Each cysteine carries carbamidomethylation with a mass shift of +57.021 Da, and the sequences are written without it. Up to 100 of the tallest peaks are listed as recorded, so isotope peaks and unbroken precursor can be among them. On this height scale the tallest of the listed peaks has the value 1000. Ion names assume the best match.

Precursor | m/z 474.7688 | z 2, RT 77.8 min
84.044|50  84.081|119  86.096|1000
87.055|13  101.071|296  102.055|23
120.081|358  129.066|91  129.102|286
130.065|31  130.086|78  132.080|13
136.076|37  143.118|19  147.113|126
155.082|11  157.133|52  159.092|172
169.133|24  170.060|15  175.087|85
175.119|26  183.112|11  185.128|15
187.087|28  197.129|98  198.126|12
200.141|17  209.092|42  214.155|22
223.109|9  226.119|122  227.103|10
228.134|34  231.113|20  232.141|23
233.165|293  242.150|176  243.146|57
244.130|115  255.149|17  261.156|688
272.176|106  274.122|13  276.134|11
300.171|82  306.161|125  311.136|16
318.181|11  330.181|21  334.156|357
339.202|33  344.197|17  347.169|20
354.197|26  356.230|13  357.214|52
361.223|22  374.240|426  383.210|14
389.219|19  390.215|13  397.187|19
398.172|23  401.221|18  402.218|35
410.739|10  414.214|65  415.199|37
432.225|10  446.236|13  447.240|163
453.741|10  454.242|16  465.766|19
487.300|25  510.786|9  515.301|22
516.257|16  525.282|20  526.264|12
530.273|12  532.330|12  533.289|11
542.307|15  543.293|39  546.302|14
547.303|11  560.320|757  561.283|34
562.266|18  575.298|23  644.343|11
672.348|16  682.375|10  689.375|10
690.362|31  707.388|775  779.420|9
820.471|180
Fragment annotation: 86.10 imm(L/I), 707.39 y5, 560.32 y4, 261.16 y2, 374.24 y3, 120.08 imm(F), 334.16 internal-FW, 101.07 a2, 129.10 y1-H2O, 820.47 y6, 242.15 b3, 159.09 imm(W), 447.24 internal-LFW, 147.11 y1, 306.16 internal-FW-CO, 84.08 imm(K-NH3), 244.13 y2-NH3, 272.18 internal-WL-CO, 129.07 b2, 300.17 internal-WL, 130.09 y1-NH3, 414.21 internal-WLN, 243.15 y2-H2O, 157.13 internal-AL-CO, 357.21 y3-NH3, 543.29 y4-NH3, 561.28 internal-FWLN, 228.13 internal-LN, 690.36 y5-NH3, 354.20 y5++, 575.30 b5, 214.16 a3, 361.22 a4, 389.22 b4, 465.77 precursor-H2O++, 200.14 internal-LN-CO, 185.13 internal-AL, 542.31 y4-H2O, 87.06 imm(N), 356.23 y3-H2O, 547.30 a5, 410.74 y6++
ID: GALFWLNK - 0.99
Modifications: none
Chemical formula: C47H69N11O10
Calculated mass: 947.5229 Da
Matched intensity: 82%
Bonds covered: 6 of 7
Taxon: Pisum sativum
Order not shown by the fragments: G1-A2

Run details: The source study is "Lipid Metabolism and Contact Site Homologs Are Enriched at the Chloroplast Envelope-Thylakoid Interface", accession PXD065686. The sample comes from Lathyrus oleraceus. Experimental condition: material: chloroplast membrane fraction; extract: sucrose gradient membrane fraction, in-gel tryptic digest. Peptides were generated by digestion with trypsin. Source instrument: Orbitrap Eclipse.